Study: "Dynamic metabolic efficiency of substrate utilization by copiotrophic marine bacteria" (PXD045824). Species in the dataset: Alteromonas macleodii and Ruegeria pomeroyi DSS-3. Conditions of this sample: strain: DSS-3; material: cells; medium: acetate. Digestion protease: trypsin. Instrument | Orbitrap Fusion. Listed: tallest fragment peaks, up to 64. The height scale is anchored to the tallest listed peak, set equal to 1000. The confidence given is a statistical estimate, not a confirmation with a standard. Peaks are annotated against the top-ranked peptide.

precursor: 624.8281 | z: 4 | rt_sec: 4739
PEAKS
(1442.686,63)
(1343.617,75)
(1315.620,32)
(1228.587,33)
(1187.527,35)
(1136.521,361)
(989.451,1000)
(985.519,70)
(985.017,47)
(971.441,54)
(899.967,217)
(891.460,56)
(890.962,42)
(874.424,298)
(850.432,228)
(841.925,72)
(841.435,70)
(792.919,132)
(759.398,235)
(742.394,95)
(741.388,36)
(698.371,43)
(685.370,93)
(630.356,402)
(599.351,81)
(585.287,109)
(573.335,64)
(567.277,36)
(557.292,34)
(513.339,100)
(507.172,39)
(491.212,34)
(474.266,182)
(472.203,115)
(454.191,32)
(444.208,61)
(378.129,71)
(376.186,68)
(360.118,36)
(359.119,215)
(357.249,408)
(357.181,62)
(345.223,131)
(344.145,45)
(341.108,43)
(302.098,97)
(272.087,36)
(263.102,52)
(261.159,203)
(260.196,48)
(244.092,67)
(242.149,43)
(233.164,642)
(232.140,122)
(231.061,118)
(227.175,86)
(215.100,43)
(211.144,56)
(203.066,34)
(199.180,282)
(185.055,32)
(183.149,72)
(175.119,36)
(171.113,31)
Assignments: 260.196 y2, 357.249 y3, 513.339 y5, 599.351 y11(2+), 685.370 y13(2+), 742.394 y14(2+), 792.919 y15(2+), 850.432 y16(2+), 899.967 y17(2+), 985.017 y19(2+), 227.175 b2, 585.287 b6, 698.371 b7, 841.435 y16-H2O(2+), 841.925 y16-NH3(2+), 890.962 y17-H2O(2+), 891.460 y17-NH3(2+), 567.277 b6-H2O, 199.180 a2, 557.292 a6, 242.149 internal AGI, 244.092 internal DAG, 302.098 internal DDA, 344.145 internal LDD, 359.119 internal DDAG, 985.519 y19(2+) 13C
Call: LLDDAGIVDTNGDGVREKDGVPLK (99%)
Modifications: none
Error: -1.4 ppm
Explained intensity: 36%
Bonds covered: 12 of 23
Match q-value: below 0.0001
Neutral mass: 2495.283 Da
Order not shown by the fragments: D3-A5, G12-D13, G14-D19, G20-V21, L23-K24
Likely interfering peptide: IFDDEGVEIGR [z=2] - 175.119 y1, 232.140 y2, 261.159 b2, 345.223 y3, 376.186 b3, 474.266 y4, 491.212 b4, 573.335 y5, 630.356 y6, 759.398 y7, 874.424 y8, 989.451 y9, 1136.521 y10